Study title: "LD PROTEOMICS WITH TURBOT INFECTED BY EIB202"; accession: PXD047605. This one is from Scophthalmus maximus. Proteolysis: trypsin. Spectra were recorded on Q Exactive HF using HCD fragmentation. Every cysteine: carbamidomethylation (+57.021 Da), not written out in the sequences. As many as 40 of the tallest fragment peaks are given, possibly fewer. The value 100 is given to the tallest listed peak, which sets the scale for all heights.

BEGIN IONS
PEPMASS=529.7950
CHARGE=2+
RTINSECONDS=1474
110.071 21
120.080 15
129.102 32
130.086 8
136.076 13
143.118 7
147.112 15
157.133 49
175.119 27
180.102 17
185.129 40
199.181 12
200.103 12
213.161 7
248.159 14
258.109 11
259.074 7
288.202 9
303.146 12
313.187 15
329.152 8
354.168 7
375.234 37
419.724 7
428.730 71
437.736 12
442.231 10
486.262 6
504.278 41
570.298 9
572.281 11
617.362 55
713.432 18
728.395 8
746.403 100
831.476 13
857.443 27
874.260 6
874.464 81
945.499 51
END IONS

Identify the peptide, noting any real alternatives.
LAQELESLR (0.99)

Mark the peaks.
157.133: a2; 175.119: y1; 185.129: b2; 200.103: internal AQ; 258.109: internal QE; 288.202: y2; 313.187: b3; 375.234: y3; 428.730: y7-H2O²⁺; 437.736: y7²⁺; 442.231: b4; 486.262: y4-H2O; 504.278: y4; 617.362: y5; 728.395: y6-H2O; 746.403: y6; 857.443: y7-NH3; 874.464: y7; 945.499: y8

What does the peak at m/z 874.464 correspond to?
The ion y7 accounts for m/z 874.464: the last 7 residues (QELESLR), charge 1+.

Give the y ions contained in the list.
y1, y2, y3, y4, y5, y6, y7 and y8.